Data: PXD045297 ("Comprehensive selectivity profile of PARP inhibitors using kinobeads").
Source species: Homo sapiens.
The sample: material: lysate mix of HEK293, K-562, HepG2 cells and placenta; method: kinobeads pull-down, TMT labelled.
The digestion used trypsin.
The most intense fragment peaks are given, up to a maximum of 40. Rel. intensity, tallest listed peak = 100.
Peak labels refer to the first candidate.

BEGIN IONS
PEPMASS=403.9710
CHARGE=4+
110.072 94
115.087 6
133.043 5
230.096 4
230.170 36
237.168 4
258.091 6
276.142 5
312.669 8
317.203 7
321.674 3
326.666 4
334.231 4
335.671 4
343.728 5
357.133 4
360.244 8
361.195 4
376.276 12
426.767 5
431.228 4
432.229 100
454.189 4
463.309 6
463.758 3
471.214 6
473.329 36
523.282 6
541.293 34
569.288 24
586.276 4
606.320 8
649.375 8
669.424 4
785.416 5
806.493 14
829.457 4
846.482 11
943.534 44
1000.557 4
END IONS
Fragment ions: 376.276 is y1 +K[+229.1629], 473.329 is y2 +P, 237.168 is y2^2, 343.728 is y4^2 +GR, 846.482 is y5 +C[+57.0215], 943.534 is y6 +P, 317.203 is b1 +[+229.1629]-S, 432.229 is b2 +D, 569.288 is b3 +H, 335.671 is b4^2 +T, 669.424 is y4-17, 829.457 is y5-17, 463.758 is y6-17^2, 276.142 is b3-18^2, 326.666 is b4-18^2, 541.293 is a3, 230.096 is int. PC[+57.0215]-28, 258.091 is int. PC[+57.0215], 471.214 is int. PC[+57.0215]GR, 110.072 is imm H, 133.043 is imm C(cam), 230.170 is whole tag
Rank 1: [+229.1629]-SDHTPC[+57.0215]GRPK[+229.1629] [near certain]
Modifications: a TMT 6/10/11-plex tag on the N-terminus, carbamidomethylation on C6 and a TMT 6/10/11-plex tag on K10
Theoretical neutral mass: 1611.8557 Da
Matched intensity: 81%
Bonds covered: 8 of 9
Organism: Homo sapiens
Observed mass: 1611.855 Da
Specificity: one end was not made by the enzyme
Residues the ladder does not order: G7-R8